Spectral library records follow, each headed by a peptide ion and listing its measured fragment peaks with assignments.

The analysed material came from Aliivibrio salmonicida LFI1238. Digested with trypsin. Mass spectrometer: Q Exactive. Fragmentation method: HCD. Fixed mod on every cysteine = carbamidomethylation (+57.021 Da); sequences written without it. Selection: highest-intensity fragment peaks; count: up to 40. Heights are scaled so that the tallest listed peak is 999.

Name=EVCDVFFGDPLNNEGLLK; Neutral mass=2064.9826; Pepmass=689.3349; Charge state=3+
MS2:
143.118 = 305
147.113 = 500 = y1
157.133 = 323
173.129 = 315
175.119 = 697
183.113 = 483
183.149 = 810 = int(PL-28)
185.128 = 362
201.123 = 800 = a2
204.134 = 551
211.144 = 420 = int(PL)
228.134 = 356 = int(LN)
229.118 = 334 = b2
242.150 = 376
260.197 = 351 = y2
267.149 = 292
276.065 = 804 = int(CD)
317.218 = 465
320.124 = 461 = int(FGD)
371.138 = 388 = b3-18
375.133 = 712 = int(VCD)
430.302 = 693 = y4
486.165 = 801 = b4-18
487.299 = 367
499.288 = 758 = y9^2+
504.175 = 371 = b4
543.387 = 292
600.383 = 319
603.244 = 282 = b5
614.423 = 309
673.388 = 296 = y6
738.323 = 323
787.430 = 999 = y7
798.544 = 323
815.475 = 286
900.514 = 425 = y8
916.521 = 348
971.535 = 396
983.624 = 525
997.568 = 782 = y9
END
Estimated confidence: confident, 99%

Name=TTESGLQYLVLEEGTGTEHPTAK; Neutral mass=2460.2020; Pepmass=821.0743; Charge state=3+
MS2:
175.108 = 795 = a2
185.092 = 957 = b2-18
185.165 = 164 = int(LV-28)
203.103 = 708 = b2
213.160 = 173 = int(LV)
218.150 = 177 = y2
231.097 = 161 = int(TE)
235.119 = 136 = int(HP)
242.150 = 162 = int(LQ)
243.134 = 232 = int(LE)
249.160 = 148
258.145 = 144 = int(SGL)
277.155 = 238 = y5^2+
292.129 = 151 = int(QY)
299.172 = 154 = int(GLQ)
314.134 = 365 = b3-18
319.197 = 138 = y3
341.182 = 196
369.177 = 144
386.203 = 162 = int(SGLQ)
388.186 = 169
398.240 = 192 = y4-18
405.213 = 253 = int(LQY)
416.250 = 999 = y4
535.298 = 175 = y5-18
553.309 = 323 = y5
583.247 = 129
660.298 = 155
840.420 = 360 = y8
941.468 = 208 = y9
980.480 = 127 = y10-18
998.490 = 681 = y10
1109.521 = 182 = y11-18
1127.532 = 491 = y11
1238.566 = 207 = y12-18
1256.576 = 568 = y12
1351.649 = 134 = y13-18
1369.660 = 760 = y13
1468.728 = 405 = y14
1581.813 = 160 = y15
END
Estimated confidence: confident, 99%

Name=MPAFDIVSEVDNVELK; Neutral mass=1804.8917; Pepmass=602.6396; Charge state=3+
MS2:
129.102 = 367 = y1-18
130.086 = 228 = y1-17
136.076 = 497
141.102 = 126 = int(PA-28)
147.113 = 490 = y1
169.097 = 335 = int(PA)
183.113 = 123
186.124 = 134 = int(NV-28)
189.087 = 394 = int(SE-28)
199.071 = 185 = int(SE-18)
199.181 = 134
201.124 = 222 = int(DI-28)
214.119 = 131 = int(NV)
217.082 = 554 = int(SE)
229.118 = 174 = int(DI)
230.077 = 320 = int(DN)
260.197 = 456 = y2
300.138 = 219 = b3
316.166 = 297 = int(PAF)
329.146 = 342 = int(VDN)
343.161 = 114 = int(NVE)
371.229 = 342 = y3-18
389.239 = 214 = y3
431.193 = 999 = int(PAFD)
458.188 = 221 = int(EVDN)
488.309 = 130 = y4
516.282 = 210
544.226 = 156 = b5-18
544.277 = 418 = int(PAFDI)
562.233 = 628 = b5
599.319 = 146
643.344 = 154 = int(PAFDIV)
647.323 = 326 = a6
675.316 = 710 = b6
717.378 = 912 = y6
774.387 = 118 = b7
816.446 = 670 = y7
843.406 = 211 = b8-18
945.486 = 178 = y8
1032.521 = 536 = y9
END
Estimated confidence: confident, 99%

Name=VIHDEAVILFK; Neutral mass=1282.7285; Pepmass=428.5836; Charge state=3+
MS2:
102.055 = 119 = imm E
110.071 = 615 = imm H
120.081 = 777 = imm F
129.102 = 850 = y1-18
130.086 = 518 = y1-17
136.076 = 349
143.118 = 103
147.113 = 876 = y1
159.091 = 100
166.061 = 93
175.119 = 189
185.165 = 276 = a2
199.180 = 255 = int(IL-28)
207.113 = 250
213.159 = 135 = b2
227.175 = 283 = int(IL)
233.165 = 245
251.150 = 156 = int(IH)
253.093 = 326 = int(HD)
276.170 = 142 = y2-18
294.181 = 999 = y2
319.169 = 98
350.218 = 206 = b3
364.124 = 83 = int(HDE-18)
366.177 = 101 = int(IHD)
382.135 = 131 = int(HDE)
403.230 = 84
407.265 = 497 = y3
453.172 = 197 = int(HDEA)
465.245 = 161 = b4
520.349 = 400 = y4
536.295 = 71 = y9^2+
550.298 = 70
552.241 = 117
566.255 = 102
594.288 = 286 = b5
619.417 = 70 = y5
637.330 = 83 = a6
665.324 = 601 = b6
764.392 = 107 = b7
END
Estimated confidence: confident, 99%